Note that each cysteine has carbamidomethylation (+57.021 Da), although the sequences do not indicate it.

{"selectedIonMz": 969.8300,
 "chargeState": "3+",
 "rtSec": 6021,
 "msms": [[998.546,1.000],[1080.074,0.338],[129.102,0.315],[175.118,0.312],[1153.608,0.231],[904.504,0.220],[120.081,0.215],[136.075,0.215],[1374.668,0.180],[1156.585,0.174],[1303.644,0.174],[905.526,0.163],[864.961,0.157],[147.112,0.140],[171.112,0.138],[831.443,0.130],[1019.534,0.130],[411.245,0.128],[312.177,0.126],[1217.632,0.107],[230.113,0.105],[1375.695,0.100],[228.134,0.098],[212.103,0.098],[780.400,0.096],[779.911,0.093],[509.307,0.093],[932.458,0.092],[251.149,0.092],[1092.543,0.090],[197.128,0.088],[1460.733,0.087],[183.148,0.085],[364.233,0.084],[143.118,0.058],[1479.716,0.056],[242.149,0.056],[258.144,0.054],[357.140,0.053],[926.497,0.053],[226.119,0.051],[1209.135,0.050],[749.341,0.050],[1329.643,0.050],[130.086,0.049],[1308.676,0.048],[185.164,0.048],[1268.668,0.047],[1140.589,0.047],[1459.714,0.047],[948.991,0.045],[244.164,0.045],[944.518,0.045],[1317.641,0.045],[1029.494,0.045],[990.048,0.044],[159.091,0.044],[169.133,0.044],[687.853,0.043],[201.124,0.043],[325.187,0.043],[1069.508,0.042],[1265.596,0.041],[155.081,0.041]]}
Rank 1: VASDTQFYPGLGLALAFHDGSVHIVHR
Confidence: 99%
Alternatives: n/a
Modifications: none; Elemental formula: C133H199N37O37; Monoisotopic mass: 2906.4828 Da; Cleavages seen: 16 of 26
Identified fragments:
y1: 175.118
y2: 312.177
y3: 411.245
y8: 904.504
y9: 1019.534
y10: 1156.585
y11: 1303.644
y12^2+: 687.853
y14^2+: 779.911
y16^2+: 864.961
y19^2+: 998.546
y20^2+: 1080.074
y21^2+: 1153.608
y22^2+: 1217.632
b2: 171.112
b3: 258.144
b7: 749.341
y22-NH3^2+: 1209.135
a2: 143.118
int PG: 155.081
int TQ-H2O: 212.103
int GLG: 228.134
int TQ: 230.113
int GLA: 242.149
int HI: 251.149
int PGLG: 325.187
int PGLGLA: 509.307
immonium F: 120.081
immonium Y: 136.075

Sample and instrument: Species: Homo sapiens. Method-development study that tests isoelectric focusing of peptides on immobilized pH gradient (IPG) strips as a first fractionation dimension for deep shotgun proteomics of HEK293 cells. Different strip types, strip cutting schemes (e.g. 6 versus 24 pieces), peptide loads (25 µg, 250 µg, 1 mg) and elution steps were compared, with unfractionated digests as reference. The sample: run type: fraction series; strain: HEK293; material: cells; dose: 1 mg peptide; fraction: 04. Enzymatic digestion was performed using trypsin. Which fragmentation method? HCD.